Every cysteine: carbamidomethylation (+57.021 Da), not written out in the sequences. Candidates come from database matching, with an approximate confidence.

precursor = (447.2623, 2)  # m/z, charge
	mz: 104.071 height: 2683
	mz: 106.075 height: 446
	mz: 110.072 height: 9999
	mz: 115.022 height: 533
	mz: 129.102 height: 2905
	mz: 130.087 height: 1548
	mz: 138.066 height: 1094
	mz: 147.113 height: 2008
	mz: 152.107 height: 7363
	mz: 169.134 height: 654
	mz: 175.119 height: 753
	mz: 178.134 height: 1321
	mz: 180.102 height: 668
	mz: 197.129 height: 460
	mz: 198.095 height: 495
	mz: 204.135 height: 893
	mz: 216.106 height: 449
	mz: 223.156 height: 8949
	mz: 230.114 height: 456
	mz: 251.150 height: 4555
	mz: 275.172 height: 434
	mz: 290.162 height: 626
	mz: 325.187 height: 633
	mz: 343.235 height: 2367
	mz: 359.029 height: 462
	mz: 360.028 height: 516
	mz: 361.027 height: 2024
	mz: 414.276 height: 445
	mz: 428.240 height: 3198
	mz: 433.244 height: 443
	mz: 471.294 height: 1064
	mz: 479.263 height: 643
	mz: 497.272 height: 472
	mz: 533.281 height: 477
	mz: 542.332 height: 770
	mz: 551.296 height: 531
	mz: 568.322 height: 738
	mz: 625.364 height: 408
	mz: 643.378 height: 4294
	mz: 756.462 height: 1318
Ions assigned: 147.113: y1, 343.235: y2, 414.276: y3, 471.294: y4, 542.332: y5, 643.378: y6, 756.462: y7, 251.150: b2, 551.296: b6, 129.102: y1-H2O, 130.087: y1-NH3, 625.364: y6-H2O, 533.281: b6-H2O, 223.156: a2, 230.114: TAG internal, 325.187: GAK[Crotonyl] internal, 110.072: imm(H)
Best hit: HITAGAK[Crotonyl]K
Confidence: near certain, 99%
Mods: crotonylation on K7
Theoretical neutral mass: 892.5131 Da
Precursor error: -3.4 ppm
Explained intensity: 61%
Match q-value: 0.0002
Source protein: Glyceraldehyde-3-phosphate dehydrogenase A (gapA, P0A9B4)
Neutral mass: 892.510 Da

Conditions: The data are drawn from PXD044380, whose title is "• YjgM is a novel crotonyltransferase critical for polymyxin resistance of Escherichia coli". Organism(s): Escherichia coli. Enzymatic digestion was performed using trypsin. Instrument = Q Exactive; fragmentation = HCD.